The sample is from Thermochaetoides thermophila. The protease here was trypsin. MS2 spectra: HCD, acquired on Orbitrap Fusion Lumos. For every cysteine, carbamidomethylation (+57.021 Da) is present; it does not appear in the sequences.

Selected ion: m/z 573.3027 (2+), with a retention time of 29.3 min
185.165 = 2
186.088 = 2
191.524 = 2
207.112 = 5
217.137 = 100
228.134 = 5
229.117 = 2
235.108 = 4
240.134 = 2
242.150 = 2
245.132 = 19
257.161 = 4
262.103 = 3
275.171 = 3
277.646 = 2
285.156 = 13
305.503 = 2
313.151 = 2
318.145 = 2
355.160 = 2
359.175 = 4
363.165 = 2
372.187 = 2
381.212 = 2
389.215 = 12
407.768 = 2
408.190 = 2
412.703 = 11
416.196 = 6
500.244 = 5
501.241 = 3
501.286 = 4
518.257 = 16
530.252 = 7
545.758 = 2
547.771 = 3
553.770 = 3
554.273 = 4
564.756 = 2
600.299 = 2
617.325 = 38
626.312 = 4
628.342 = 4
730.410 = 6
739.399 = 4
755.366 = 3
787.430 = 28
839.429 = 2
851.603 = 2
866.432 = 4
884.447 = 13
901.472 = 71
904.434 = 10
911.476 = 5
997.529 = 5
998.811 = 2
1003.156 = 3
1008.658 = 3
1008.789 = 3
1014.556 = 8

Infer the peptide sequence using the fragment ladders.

The precursor ion (m/z 573.3027, charge 2+) has a neutral mass of 1144.591 Da.

y series (read from the C-terminus; start 19.018, water plus a proton):
y2 275.171: +256.153 = a gap, perhaps K + Q
y3 389.215: +114.044 = N
y4 518.257: +129.042 = E
y5 617.325: +99.068 = V
y6 730.410: +113.085 = L/I
y7 787.430: +57.020 = G
y8 901.472: +114.042 = N
y9 1014.556: +113.084 = L/I
The whole peptide (MH+) lies 131.04 above the last y ion, matching M

We read the b series from the N-terminus, starting from a proton (1.007):
b2 245.132: +244.125 = a gap, perhaps F + P, or L/I + M
b3 359.175: +114.043 = N
b4 416.196: +57.021 = G

What the steps support is MLNGLVEN[256.153 Da]; they leave the rest open. Read L as L or I.

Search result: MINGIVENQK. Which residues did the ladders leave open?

256.153 Da is QK, whose residues add up to 256.154.
The peptide's calculated mass is 1144.591 Da.

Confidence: confident
Fragment ions: 275.171 = y2 | 389.215 = y3 | 518.257 = y4 | 617.325 = y5 | 730.410 = y6 | 787.430 = y7 | 901.472 = y8 | 1014.556 = y9 | 245.132 = b2 | 359.175 = b3 | 416.196 = b4 | 257.161 = y2-H2O | 372.187 = y3-NH3 | 500.244 = y4-H2O | 600.299 = y5-NH3 | 884.447 = y8-NH3 | 997.529 = y9-NH3 | 217.137 = a2 | 228.134 = internal IN | 229.117 = internal VE | 285.156 = internal ING